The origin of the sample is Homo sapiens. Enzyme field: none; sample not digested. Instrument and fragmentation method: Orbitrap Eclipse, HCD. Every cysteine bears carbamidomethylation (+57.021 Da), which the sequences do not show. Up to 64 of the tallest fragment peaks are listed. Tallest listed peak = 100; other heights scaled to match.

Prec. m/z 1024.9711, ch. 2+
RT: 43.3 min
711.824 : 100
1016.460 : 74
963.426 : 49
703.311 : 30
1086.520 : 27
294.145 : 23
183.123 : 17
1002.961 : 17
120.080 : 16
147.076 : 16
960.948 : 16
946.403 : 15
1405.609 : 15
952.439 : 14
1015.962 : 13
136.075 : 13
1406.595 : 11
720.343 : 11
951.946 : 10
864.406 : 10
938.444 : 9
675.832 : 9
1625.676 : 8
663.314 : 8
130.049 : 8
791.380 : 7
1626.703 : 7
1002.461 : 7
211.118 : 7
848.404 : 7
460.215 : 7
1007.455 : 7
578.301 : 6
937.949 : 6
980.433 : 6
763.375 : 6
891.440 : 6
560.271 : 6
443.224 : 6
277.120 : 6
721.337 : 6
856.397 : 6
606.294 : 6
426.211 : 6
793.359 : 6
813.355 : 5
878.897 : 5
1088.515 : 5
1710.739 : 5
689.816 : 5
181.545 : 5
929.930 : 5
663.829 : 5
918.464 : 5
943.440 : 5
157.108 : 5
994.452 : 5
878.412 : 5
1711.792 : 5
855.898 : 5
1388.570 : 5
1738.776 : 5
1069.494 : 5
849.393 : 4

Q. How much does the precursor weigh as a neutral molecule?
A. By the relation M = (m/z − 1.00728) × 2, M is 2047.928 Da.

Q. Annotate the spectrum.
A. y1 +Q (147.076), y2 +F (294.145), y9 (1086.520), b5 (606.294), b6 +N (720.343), b7 +A (791.380), b8 +G (848.404), b9 +D (963.426), b10(2+) +R (560.271), b13(2+) +STD (711.824), b14(2+) +Y (793.359), b16(2+) +GI (878.412), b17(2+) +F (951.946), y1-NH3 (130.049), y2-NH3 (277.120), y9-NH3 (1069.494), b2-NH3 (211.118), b4-NH3 (426.211), b6-NH3 (703.311), b9-NH3 (946.403), b13-NH3 (1405.609), b15-NH3 (1625.676), b15-NH3(2+) (813.355), b16-NH3 (1738.776), b17-NH3(2+) (943.440), parent-H2O(2+) (1015.962), parent-NH3(2+) (1016.460), int. DRST (460.215), Imm-F (120.080), Imm-Y (136.075)

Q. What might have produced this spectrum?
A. RATNYNAGDRSTDYGIFQ [99%]